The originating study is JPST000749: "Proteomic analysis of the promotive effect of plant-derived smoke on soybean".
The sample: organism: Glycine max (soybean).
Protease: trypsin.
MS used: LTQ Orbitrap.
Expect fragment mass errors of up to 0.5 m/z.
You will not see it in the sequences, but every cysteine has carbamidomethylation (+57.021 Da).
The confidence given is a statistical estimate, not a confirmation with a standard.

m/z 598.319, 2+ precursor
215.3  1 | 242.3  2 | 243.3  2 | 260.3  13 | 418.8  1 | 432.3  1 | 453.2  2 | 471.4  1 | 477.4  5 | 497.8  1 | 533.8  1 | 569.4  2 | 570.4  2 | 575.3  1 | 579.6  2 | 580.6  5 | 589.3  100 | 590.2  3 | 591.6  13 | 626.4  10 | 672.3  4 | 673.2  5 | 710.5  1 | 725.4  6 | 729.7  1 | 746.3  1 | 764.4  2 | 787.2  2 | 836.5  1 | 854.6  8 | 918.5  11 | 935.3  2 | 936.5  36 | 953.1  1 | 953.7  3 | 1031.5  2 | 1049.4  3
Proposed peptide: ELVEVGHGDLK (near certain)
Molecular formula: C52H86N14O18
Theoretical neutral mass: 1194.6245 Da
Matched intensity: 77%
Cleavages seen: 7 of 10
Order taken from the database: E1-L2, G8-D9, L10-K11
Explained peaks:
589.3,parent-H2O^2
936.5,b9
260.3,y2
918.5,b9-H2O
626.4,y6
854.6,y8
725.4,y7
477.4,y9^2
953.7,y9
764.4,b7
569.4,y5
432.3,y4